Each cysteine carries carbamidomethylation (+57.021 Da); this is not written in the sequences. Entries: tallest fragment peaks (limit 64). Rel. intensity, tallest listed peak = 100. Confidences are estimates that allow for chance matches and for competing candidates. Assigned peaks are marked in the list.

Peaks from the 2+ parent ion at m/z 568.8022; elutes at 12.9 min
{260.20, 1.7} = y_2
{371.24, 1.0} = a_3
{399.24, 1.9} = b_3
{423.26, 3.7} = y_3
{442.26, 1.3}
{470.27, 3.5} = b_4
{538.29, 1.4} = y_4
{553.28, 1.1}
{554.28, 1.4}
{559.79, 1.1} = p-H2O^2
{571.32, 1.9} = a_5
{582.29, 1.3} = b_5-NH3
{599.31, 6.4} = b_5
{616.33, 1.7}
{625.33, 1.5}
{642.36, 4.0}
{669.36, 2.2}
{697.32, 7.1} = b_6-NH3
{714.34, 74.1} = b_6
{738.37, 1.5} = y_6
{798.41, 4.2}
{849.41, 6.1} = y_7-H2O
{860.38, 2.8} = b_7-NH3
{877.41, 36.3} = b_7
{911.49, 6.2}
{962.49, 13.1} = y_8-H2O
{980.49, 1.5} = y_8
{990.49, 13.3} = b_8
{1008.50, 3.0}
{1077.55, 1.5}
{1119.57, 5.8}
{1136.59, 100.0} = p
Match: RLEAEDYLK
Match confidence: very strong
Runners-up: none in contention
Modifications: none
Molecular formula: C50H81N13O17
Monoisotopic mass: 1135.5873 Da
Precursor error: +2.2 ppm
Organism: Mus musculus
Precursor neutral mass: 1135.590 Da
Order not fixed by the main ion series: L2-E3

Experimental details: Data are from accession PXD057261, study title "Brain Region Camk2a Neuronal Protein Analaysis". Sampled organism(s): Mus musculus. Recorded for this sample: extract: BONCAT-labelled protein enrichment (DBCO beads). The digestion used trypsin. Instrument used: timsTOF Pro.